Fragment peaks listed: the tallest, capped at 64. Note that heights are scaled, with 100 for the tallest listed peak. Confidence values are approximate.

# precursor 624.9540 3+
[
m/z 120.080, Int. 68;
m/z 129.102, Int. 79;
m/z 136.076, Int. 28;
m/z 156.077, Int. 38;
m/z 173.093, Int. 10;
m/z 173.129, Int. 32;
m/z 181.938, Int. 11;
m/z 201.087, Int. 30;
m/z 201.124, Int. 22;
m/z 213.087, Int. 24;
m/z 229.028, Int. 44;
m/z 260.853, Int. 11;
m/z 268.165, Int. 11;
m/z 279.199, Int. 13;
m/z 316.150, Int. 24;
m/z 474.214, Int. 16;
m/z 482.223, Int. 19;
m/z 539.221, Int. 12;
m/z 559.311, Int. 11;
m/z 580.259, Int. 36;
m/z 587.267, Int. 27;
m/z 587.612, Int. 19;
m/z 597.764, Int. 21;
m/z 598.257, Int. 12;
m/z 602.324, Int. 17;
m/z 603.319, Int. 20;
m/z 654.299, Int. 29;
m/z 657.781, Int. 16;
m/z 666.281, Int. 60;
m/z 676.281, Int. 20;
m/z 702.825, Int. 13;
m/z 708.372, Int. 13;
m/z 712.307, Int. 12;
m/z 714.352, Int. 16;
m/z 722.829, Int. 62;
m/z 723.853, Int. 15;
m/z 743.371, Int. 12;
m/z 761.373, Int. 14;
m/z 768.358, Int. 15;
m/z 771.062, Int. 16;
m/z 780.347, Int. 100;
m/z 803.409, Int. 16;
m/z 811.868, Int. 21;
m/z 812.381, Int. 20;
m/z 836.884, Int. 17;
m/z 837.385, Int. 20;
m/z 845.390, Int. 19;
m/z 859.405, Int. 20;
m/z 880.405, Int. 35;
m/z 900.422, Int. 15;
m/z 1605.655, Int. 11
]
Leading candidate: [Acetyl]-ASLDLPYRC[Carbamidomethyl]PRC[Carbamidomethyl]GEH (very likely)
PTMs: acetylation on the N-terminus, carbamidomethylation on C9 and carbamidomethylation on C12
Molecular formula: C78H121N25O25S2
Explained intensity: 37%
Bond coverage: 6 of 14
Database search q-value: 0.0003
From protein: F-box only protein 41 (FBXO41, Q8TF61)
Assigned peaks: {"156.077": "y1", "666.281": "y10^2", "722.829": "y11^2", "780.347": "y12^2", "836.884": "y13^2", "880.405": "y14^2", "201.087": "b2", "859.405": "b14^2", "657.781": "y10-17^2", "173.093": "a2", "316.150": "int SLD", "136.076": "imm. Y", "837.385": "y13^2 13C"}

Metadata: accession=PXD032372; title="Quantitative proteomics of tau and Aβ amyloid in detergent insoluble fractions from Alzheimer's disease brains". Species of origin: Homo sapiens. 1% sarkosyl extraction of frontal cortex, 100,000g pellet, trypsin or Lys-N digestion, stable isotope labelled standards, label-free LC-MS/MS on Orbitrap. Recorded for this sample: material: frontal cortex; clinical group: Alzheimer's disease. Protein digestion was performed with Lys-N. The peptide ions were fragmented by HCD; the mass spectrometer was Orbitrap Eclipse.